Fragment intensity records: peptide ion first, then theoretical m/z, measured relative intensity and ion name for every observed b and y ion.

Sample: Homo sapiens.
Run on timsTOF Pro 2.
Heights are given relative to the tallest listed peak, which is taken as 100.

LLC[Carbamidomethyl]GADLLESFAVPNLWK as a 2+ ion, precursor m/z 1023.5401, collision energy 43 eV
{1061.5779, 100} "y9"
{657.3719, 66} "y5"
{743.3756, 63} "b7"
{515.2646, 50} "b5"
{630.2916, 49} "b6"
{1303.7045, 49} "y11"
{1389.7083, 47} "b13"
{560.3191, 46} "y4"
{387.2061, 41} "b3"
{446.2762, 41} "y3"
{856.4597, 41} "b8"
{1659.8740, 26} "y15"
{827.4774, 26} "y7"
{985.5023, 24} "b9"
{1190.6205, 21} "y10"
{1219.6028, 20} "b11"
{1531.8156, 20} "y13"
{444.2275, 18} "b4"
{756.4403, 18} "y6"
{974.5458, 9} "y8"
{333.1921, 9} "y2"
{1290.6399, 9} "b12"
{1416.7886, 9} "y12"

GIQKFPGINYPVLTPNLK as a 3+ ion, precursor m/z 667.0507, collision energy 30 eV
{608.3297, 100} "b11 2+"
{471.2926, 64} "y4"
{299.1714, 51} "b3"
{572.3402, 49} "y5"
{574.3348, 46} "b5"
{671.3875, 45} "b6"
{881.5455, 42} "y8"
{559.8033, 36} "b10 2+"
{955.5359, 36} "b9"
{1118.5994, 24} "b10"
{685.4243, 20} "y6"
{784.4927, 12} "y7"
{441.2764, 11} "y8 2+"
{374.2398, 10} "y3"
{841.4930, 10} "b8"
{870.4776, 10} "b16 2+"
{1044.6088, 10} "y9"

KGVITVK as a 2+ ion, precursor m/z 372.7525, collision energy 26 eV
{347.2289, 100} "y3"
{616.4028, 92} "y6"
{559.3813, 40} "y5"
{398.2762, 29} "b4"
{246.1812, 22} "y2"
{460.3130, 20} "y4"
{285.1921, 13} "b3"
{499.3239, 13} "b5"
{598.3923, 11} "b6"

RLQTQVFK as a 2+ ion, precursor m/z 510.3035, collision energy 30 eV
{627.3573, 100} "b5"
{726.4257, 97} "b6"
{398.2510, 66} "b3"
{873.4941, 52} "b7"
{393.2496, 34} "y3"
{499.2987, 32} "b4"
{294.1812, 28} "y2"
{270.1924, 15} "b2"

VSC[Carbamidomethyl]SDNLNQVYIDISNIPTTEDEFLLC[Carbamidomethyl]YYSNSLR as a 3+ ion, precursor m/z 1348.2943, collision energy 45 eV
{663.2403, 100} "b6"
{375.2350, 93} "y3"
{1111.0277, 91} "y18 2+"
{1054.4857, 90} "y17 2+"
{1117.4943, 87} "b10"
{718.3556, 76} "y11 2+"
{1325.6207, 66} "y22 2+"
{576.3100, 63} "y5"
{739.3734, 63} "y6"
{1393.6416, 63} "b12"
{1288.6354, 50} "y10"
{1621.7527, 49} "b14"
{1382.1627, 36} "y23 2+"
{1211.5652, 34} "y20 2+"
{904.9116, 31} "y14 2+"
{1679.7734, 31} "y13"
{1175.5514, 30} "y9"
{1690.8214, 30} "y28 2+"
{1062.4673, 29} "y8"
{1435.7039, 29} "y11"
{1508.6686, 29} "b13"
{1168.0492, 21} "y19 2+"
{489.2780, 19} "y4"
{902.4366, 19} "y7"
{776.3243, 16} "b7"
{1018.4258, 16} "b9"
{1463.6945, 16} "y24 2+"

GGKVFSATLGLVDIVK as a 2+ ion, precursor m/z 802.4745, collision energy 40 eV
{342.2136, 100} "b4"
{246.1812, 48} "y2"
{856.5502, 43} "y8"
{576.3140, 32} "b6"
{743.4662, 32} "y7"
{1115.6670, 31} "y11"
{647.3511, 30} "b7"
{243.1452, 29} "b3"
{474.2922, 26} "y4"
{957.5979, 26} "y9"
{359.2653, 26} "y3"
{489.2820, 22} "b5"
{918.5043, 22} "b10"
{1245.6837, 17} "b13"
{1262.7355, 17} "y12"
{861.4829, 15} "b9"
{748.3988, 13} "b8"
{1031.5884, 13} "b11"
{686.4447, 12} "y6"
{1028.6350, 12} "y10"
{573.3607, 6} "y5"
{1361.8038, 6} "y13"